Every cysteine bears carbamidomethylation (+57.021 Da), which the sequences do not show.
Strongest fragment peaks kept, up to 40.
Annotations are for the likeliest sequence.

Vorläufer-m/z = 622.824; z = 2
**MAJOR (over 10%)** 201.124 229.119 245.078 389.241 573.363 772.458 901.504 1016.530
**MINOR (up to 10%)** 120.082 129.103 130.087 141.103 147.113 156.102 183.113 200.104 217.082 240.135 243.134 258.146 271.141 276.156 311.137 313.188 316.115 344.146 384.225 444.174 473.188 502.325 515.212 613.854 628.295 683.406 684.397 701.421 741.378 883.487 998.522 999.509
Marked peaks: 147.113 y1 +K, 276.156 y2 +E, 389.241 y3 +L, 502.325 y4 +L, 573.363 y5 +A, 701.421 y6 +Q, 772.458 y7 +A, 901.504 y8 +E, 1016.530 y9 +D, 229.119 b2 +DI, 344.146 b3 +D, 473.188 b4 +E, 129.103 y1-H2O, 130.087 y1-NH3, 258.146 y2-H2O, 683.406 y6-H2O, 684.397 y6-NH3, 883.487 y8-H2O, 998.522 y9-H2O, 999.509 y9-NH3, 201.124 a2, 200.104 internal-AQ, 217.082 internal-DE-CO, 243.134 internal-LE, 245.078 internal-DE, 271.141 internal-AQA, 313.188 internal-QAL, 316.115 internal-DEA, 384.225 internal-AQAL, 444.174 internal-DEAQ
Interpretation: DIDEAQALLEK, probability 0.99
Chemical formula: C53H89N13O21
Theoretical neutral mass: 1243.6296 Da
Protein: Prefoldin subunit 3 (VBP1, P61758)
Protein positions: 136-146
Taxon: Homo sapiens
Order not fixed by the main ion series: D1-I2

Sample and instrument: The biological source of the sample is Homo sapiens. Fragmentation technique: HCD.